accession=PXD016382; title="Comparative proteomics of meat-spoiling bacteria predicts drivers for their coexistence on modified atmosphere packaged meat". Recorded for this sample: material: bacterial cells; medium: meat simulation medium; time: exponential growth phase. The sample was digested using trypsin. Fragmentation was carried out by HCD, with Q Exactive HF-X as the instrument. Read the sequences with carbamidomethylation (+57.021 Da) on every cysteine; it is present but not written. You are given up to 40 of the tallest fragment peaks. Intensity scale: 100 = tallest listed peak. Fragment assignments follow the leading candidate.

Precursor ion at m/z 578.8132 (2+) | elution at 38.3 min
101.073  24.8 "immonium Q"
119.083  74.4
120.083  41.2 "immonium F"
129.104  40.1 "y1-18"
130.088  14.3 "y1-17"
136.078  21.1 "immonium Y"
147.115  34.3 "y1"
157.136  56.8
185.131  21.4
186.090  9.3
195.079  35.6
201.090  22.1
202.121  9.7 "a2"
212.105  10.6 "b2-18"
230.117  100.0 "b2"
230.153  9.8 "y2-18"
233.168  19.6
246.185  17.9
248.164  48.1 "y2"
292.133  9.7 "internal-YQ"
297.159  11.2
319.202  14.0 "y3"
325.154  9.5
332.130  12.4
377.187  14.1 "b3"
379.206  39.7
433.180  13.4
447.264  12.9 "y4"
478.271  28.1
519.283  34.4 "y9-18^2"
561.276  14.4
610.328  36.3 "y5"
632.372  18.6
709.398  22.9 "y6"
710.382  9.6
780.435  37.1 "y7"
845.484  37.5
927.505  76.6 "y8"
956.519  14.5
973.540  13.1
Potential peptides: {"TQFAVYQATK": 0.99}
Modified residues: none
Error: +16.8 ppm
Backbone bonds with an ion: 8 of 9
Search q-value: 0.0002
Neutral mass: 1155.612 Da
Residues whose order the peaks leave open: T1-Q2